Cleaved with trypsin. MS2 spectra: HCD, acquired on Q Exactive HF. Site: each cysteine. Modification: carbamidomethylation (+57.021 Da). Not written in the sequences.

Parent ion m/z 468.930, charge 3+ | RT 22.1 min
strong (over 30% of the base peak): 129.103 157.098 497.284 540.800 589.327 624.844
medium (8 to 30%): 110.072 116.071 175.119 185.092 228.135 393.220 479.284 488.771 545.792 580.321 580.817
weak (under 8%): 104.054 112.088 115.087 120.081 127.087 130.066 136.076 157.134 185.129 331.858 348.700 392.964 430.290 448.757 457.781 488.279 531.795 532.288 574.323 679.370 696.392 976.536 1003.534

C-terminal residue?
Arginine, written R.

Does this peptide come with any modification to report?
Yes, the peptide has carbamylation on the N-terminus.

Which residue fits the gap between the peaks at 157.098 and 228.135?
Difference 71.037, in line with alanine (A) (residue mass 71.037).

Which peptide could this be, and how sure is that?
(+43.01)-LAPSPSLHEVRR (90%)

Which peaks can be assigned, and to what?
y1+ at 175.119, y3+ at 430.290, y5+ at 696.392, y5++ at 348.700, y7++ at 448.757, y8++ at 497.284, y9++ at 540.800, y10++ at 589.327, y10+++ at 393.220, y11++ at 624.844, b1+ at 157.098, b2+ at 228.135, y5-NH3+ at 679.370, y8-NH3+ at 976.536, y8-H2O++ at 488.279, y8-NH3++ at 488.771, y9-H2O++ at 531.795, y9-NH3++ at 532.288, y10-H2O++ at 580.321, y10-NH3++ at 580.817, a1+ at 129.103, internal PS at 185.092, immonium H at 110.072, immonium R-NH3 at 112.088